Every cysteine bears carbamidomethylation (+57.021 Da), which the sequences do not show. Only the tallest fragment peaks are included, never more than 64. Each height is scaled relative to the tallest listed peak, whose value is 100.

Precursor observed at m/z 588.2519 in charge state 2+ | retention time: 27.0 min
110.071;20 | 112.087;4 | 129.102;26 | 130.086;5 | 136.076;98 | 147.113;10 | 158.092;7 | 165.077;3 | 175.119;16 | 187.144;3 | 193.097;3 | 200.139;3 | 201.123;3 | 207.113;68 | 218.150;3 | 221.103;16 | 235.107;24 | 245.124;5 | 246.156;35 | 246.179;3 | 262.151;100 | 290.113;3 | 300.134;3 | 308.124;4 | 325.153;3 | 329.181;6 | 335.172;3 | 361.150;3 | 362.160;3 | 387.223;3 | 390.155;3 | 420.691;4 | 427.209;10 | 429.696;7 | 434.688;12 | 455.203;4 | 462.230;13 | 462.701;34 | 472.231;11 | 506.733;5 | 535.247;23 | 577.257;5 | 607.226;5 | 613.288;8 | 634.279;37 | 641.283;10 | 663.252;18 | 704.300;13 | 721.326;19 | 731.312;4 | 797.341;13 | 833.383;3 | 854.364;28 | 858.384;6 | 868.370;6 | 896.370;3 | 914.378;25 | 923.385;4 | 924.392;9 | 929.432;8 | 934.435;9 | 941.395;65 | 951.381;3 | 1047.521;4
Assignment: AYSGYGDTDAR - high, 99%
Mods: none
Molecular formula: C49H70N14O20
Precursor mass error: +0.1 ppm
Explained intensity: 47%
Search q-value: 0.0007
Source protein: Ragulator complex protein LAMTOR2 (LAMTOR2, Q3T132)
Protein positions: 33-43
Precursor neutral mass: 1174.489 Da
Peptide ends: one end was not made by the enzyme
Order not shown by the fragments: A1-Y2, T8-D9
What each peak is: 136.076 (Y immonium) | 207.113 (a2+) | 941.395 (y9+) | 634.279 (y6+) | 246.156 (y2+) | 854.364 (y8+) | 235.107 (b2+) | 175.119 (y1+) | 797.341 (y7+) | 462.230 (y4+) | 158.092 (y1-NH3+) | 577.257 (y5+) | 923.385 (y9-H2O+) | 112.087 (R-NH3 immonium) | 308.124 (int YSG) | 361.150 (b4-H2O+) | 290.113 (int YSG-H2O)

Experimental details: The sample was obtained from Bos taurus. Conditions of this sample: material: rod outer segment membranes. The protease used was trypsin. Run on Orbitrap Exploris 480, fragmented with HCD.